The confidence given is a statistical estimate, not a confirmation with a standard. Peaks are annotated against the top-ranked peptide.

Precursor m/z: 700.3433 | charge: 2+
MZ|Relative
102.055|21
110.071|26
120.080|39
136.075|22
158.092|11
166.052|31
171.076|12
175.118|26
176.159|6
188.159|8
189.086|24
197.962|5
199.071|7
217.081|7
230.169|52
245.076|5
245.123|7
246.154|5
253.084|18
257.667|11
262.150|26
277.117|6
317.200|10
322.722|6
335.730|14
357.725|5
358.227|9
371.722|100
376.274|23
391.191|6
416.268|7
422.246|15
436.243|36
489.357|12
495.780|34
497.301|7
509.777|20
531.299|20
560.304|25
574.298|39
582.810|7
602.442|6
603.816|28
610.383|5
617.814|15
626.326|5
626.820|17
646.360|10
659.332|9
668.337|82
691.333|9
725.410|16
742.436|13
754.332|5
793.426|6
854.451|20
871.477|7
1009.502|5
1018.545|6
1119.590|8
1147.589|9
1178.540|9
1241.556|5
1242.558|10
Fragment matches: 175.118 = y(1), 262.150 = y(2), 391.191 = y(3), 754.332 = y(6), 317.200 = b(1), 416.268 = b(2), 646.360 = b(4), 793.426 = b(5), 1009.502 = b(7), 158.092 = y(1)-NH3, 245.123 = y(2)-NH3, 102.055 = imm E, 120.080 = imm F, 230.169 = tag ion
Candidate: (tmt)-SVTEFSEESR (confidence 0.95)
Elemental formula: C56[13C]4H95N14[15N]O23; Precursor mass error: -7.8 ppm; Share of listed intensity explained: 21%; Protein: Serine/threonine-protein kinase RIO2 (Riok2, Q9CQS5); Taxon: Mus musculus; Residues the ladder does not order: T3-E4, S6-E7

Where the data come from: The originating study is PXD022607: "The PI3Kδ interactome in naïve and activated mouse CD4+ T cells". Sample from Mus musculus. Recorded for this sample: material: CD4+ T cell blasts; extract: streptavidin affinity purification; mixed: p110δ-AviTag vs control pull-down, unstimulated vs TCR-stimulated. Proteins were digested with trypsin. Instrument: Q Exactive Plus (fragmentation by HCD).